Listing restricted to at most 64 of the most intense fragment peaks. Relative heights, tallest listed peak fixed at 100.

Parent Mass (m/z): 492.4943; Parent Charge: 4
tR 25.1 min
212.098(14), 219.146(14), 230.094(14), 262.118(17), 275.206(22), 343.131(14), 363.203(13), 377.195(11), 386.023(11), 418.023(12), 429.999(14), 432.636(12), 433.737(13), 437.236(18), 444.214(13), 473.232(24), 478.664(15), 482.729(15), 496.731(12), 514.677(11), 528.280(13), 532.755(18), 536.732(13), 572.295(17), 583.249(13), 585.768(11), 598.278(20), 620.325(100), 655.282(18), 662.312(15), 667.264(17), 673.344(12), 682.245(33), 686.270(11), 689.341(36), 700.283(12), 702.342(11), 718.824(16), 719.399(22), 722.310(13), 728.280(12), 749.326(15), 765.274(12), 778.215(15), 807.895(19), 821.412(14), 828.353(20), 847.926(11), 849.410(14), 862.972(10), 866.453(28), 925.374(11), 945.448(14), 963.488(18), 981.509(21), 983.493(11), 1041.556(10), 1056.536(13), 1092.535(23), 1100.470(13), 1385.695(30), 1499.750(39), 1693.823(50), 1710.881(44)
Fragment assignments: y2 275.206 | y7++ 433.737 | y8-NH3++ 482.729 | y5 620.325 | y6 719.399 | y7 866.453 | y8-H2O 963.488 | y11 1385.695 | y12 1499.750 | y14-NH3 1693.823
Candidate: AANPNNFEKDFVETDKK
ID confidence: 90%
PTMs: none | Explained intensity: 29% | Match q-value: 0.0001 | From protein: Cytochrome c-type biogenesis protein CcsB (SAMN05444388_11031, A0A1M5SLW5) | Location: 648-664 | Taxon: Flavobacterium johnsoniae | Neutral mass: 1965.948 Da | Order taken from the database: A1-N5, F7-D10, E13-D15

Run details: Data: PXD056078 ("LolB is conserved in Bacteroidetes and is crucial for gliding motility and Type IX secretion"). The sample was obtained from Flavobacterium johnsoniae. The protease here was trypsin. Mass spectrometer used: timsTOF Pro.